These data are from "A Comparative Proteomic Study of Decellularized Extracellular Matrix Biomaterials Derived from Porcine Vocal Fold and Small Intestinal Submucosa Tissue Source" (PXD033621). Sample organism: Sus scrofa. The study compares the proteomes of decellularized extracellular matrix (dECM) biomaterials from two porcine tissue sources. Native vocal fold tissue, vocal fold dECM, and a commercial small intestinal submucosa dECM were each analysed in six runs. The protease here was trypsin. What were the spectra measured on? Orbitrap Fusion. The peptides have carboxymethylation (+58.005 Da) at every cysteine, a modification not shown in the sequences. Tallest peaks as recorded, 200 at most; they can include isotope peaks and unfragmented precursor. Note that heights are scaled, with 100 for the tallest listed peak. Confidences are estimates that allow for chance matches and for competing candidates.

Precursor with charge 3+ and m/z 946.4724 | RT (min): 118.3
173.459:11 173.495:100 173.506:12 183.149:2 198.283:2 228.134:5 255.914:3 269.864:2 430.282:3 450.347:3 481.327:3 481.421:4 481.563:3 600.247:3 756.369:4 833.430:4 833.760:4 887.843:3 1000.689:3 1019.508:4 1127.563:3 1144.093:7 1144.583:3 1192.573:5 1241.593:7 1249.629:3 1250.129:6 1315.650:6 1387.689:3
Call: NPNAM[+15.9949]LVNLEEPLASTYQDVLYQAK
Estimated confidence: tentative
Precursor neutral mass: 2836.395 Da
Identified fragments: 1127.563 [y9+]; 1315.650 [y11+]; 756.369 [b7+]; 1241.593 [b11+]